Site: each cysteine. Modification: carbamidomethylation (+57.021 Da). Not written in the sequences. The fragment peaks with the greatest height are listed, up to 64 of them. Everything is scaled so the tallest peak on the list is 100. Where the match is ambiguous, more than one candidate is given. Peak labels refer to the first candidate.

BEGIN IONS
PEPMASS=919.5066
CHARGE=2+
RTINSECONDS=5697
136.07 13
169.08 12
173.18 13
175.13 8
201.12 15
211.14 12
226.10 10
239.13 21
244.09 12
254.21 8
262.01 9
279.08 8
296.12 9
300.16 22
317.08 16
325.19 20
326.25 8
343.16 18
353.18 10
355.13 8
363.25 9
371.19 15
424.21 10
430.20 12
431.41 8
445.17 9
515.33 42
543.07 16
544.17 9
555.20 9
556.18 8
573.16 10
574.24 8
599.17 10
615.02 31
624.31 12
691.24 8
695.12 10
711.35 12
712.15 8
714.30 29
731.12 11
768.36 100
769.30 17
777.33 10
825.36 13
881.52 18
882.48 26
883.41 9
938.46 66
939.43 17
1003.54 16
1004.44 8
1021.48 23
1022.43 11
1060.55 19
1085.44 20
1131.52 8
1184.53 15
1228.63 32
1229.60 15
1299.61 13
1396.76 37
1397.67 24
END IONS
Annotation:
ion	m/z
y5	515.33
y9	1003.54
y10 +G	1060.55
y11 +A	1131.52
y12 +P	1228.63
y12 2+	615.02
y13 +A	1299.61
y14 +P	1396.76
b2 +TV	201.12
b3 +V	300.16
b4 +A	371.19
b4-H2O	353.18
b5-H2O	424.21
a2	173.18
a4	343.16
imm. Y	136.07
y9 isotope	1004.44
y12 isotope	1229.60
y14 isotope	1397.67
Peptide: TVVAAPAPAGPYIDPASIK 0.99
Mods: none; Calculated monoisotopic mass: 1836.9985 Da; Precursor mass error: +0.1 ppm; Cleavages seen: 10 of 18; Organism: Solanum lycopersicum; Neutral mass: 1836.999 Da; Order not fixed by the main ion series: T1-V2, P11-D14, P15-K19

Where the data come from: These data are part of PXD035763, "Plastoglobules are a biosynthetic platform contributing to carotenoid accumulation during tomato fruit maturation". Sample source (organism): Solanum lycopersicum. Experimental condition: strain: Micro-Tom; material: fruit plastoglobules. The proteins were cleaved with trypsin. The mass spectrometer was Orbitrap Exploris 480. Low-resolution MS/MS; allow 0.5 m/z on fragment masses.